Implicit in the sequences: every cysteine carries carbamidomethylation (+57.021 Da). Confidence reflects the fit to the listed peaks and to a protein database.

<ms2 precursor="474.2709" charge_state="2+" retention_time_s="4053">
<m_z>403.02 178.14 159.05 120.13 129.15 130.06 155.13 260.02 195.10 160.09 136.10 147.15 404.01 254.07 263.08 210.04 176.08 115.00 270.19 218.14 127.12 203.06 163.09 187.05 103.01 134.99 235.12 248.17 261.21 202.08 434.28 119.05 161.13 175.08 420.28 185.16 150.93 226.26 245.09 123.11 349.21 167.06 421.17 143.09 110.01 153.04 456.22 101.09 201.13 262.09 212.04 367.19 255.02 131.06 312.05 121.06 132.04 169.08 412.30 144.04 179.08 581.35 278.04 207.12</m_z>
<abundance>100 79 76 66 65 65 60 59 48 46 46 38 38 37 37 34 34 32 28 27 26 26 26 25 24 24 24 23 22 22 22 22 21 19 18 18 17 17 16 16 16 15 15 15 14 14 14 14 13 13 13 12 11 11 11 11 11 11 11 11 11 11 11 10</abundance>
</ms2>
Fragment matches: immonium F 120.13, a2+ 127.12, y1-H2O+ 129.15, y1+ 147.15, b2+ 155.13, immonium W 159.05, a3+ 226.26, y2+ 248.17, b3+ 254.07, b4-H2O+ 349.21, b4+ 367.19, y3+ 434.28, y4+ 581.35
Interpretation: PGVIFWTK (0.99)
Theoretical neutral mass: 946.5276 Da | Precursor mass error: -0.4 ppm | Matched intensity: 27% | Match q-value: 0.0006 | Precursor neutral mass: 946.527 Da | Order not fixed by the main ion series: P1-G2

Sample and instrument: The digest was prepared with trypsin. The spectra were recorded with HCD fragmentation. The fragment scans are low resolution (about ±0.5 m/z).